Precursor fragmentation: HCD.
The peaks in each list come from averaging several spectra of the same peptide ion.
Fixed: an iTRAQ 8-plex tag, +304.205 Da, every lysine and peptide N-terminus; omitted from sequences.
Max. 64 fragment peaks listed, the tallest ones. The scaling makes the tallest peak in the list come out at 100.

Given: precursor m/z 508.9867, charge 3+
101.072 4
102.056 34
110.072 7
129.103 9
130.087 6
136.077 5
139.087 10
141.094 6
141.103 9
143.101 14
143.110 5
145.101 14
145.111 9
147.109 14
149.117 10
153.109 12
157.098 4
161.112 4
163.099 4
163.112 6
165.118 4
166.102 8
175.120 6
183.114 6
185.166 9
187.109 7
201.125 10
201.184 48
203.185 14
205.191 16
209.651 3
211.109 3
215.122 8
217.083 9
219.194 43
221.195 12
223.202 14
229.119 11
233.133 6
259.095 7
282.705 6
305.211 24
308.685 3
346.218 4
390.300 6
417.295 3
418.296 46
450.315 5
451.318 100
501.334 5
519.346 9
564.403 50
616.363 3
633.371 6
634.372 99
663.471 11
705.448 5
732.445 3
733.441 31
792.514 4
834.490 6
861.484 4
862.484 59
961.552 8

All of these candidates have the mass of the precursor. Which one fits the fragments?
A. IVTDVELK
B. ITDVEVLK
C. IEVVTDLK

B, which is ITDVEVLK.

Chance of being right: 0.99
What each peak is:
y1	451.318
b3	634.372
b5	862.484
y2	564.403
b1	418.296
imm. E	102.056
b4	733.441
whole tag	305.211
int(VE)	229.119
y3	663.471
int(VE-CO)	201.125
b2	519.346
int(TD)	217.083
b6	961.552
a1	390.300
a5	834.490
y2++	282.705
b2-H2O	501.334
a4	705.448
y4	792.514
b3-H2O	616.363
int(VE-H2O)	211.109